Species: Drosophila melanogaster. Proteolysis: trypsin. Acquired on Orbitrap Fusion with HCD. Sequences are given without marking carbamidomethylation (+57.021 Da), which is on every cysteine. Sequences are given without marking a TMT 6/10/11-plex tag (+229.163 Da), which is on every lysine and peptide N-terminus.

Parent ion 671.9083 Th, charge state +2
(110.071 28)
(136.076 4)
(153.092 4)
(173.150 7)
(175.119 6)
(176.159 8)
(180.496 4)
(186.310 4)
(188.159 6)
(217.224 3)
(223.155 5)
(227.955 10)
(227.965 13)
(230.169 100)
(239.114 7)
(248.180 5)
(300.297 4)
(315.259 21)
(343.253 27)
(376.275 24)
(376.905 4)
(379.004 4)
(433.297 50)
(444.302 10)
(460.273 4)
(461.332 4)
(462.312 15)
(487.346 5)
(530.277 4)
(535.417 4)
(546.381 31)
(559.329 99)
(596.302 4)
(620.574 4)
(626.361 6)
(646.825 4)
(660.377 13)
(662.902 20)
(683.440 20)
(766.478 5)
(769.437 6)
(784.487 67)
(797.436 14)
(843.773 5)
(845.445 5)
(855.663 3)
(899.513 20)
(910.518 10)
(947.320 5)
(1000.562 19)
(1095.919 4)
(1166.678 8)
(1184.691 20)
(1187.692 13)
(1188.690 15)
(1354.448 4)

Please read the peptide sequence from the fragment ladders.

At charge 2+, a precursor m/z of 671.9083 gives a neutral mass of 1341.802 Da.

From a start of water plus a proton (19.018), the y ions read from the C-terminal end:
y1 376.275: +357.257 = K(+229.16)
y2 433.297: +57.022 = G
y3 546.381: +113.084 = L/I
y4 683.440: +137.059 = H
y5 784.487: +101.047 = T
y6 899.513: +115.026 = possibly D
y7 1000.562: +101.049 = T
MH+ exceeds the last y ion by 342.25, corresponding to L/I with the terminal +229.16

In the b series, reading runs from the N-terminus and begins at a proton (1.007):
b1 343.253: +342.246 = L/I with the terminal +229.16
b2 444.302: +101.049 = T
b3 559.329: +115.027 = possibly D
b4 660.377: +101.048 = T
b5 797.436: +137.059 = H
b6 910.518: +113.082 = L/I
MH+ less water exceeds the last b ion by 414.28, corresponding to maybe G + K(+229.16); order not shown

Reading, N- to C-terminus: LT<115.027>THLGK (unresolved stretches are given as masses). Mass does not tell L from I, so L stands for either.

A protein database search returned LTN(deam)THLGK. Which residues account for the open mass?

N(deam) weighs 115.027, for the gap of 115.027.
Peptide mass: 1341.802 Da (calculated).

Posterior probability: 0.99
Matched peaks:
  110.071 Imm-H
  230.169 tag ion
  239.114 internal TH
  315.259 a1
  343.253 b1
  376.275 y1
  433.297 y2
  444.302 b2
  546.381 y3
  559.329 b3
  660.377 b4
  662.902 p-18^2+
  683.440 y4
  766.478 y5-18
  769.437 a5
  784.487 y5
  797.436 b5
  899.513 y6
  910.518 b6
  1000.562 y7